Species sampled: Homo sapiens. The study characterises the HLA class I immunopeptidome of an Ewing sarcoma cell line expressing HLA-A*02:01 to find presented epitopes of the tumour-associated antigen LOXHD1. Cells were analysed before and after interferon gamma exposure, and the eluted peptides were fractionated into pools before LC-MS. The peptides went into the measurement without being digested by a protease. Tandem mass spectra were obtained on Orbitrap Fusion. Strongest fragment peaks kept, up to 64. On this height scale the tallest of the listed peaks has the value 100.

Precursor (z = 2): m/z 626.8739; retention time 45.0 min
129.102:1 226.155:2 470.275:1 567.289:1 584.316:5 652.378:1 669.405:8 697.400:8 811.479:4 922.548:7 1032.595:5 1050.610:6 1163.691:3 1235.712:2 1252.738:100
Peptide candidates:
1) RIAENLPKQLA, probability 0.99
Molecular formula: C55H97N17O16; Mass error: +2.7 ppm; Matched intensity: 93%; Precursor neutral mass: 1251.733 Da; Order not fixed by the main ion series: R1-E4, P7-K8
Annotation:
470.275: b4
584.316: b5
697.400: b6
922.548: b8
1050.610: b9
1163.691: b10
567.289: b5-NH3
1032.595: b9-H2O
669.405: a6
1252.738: prec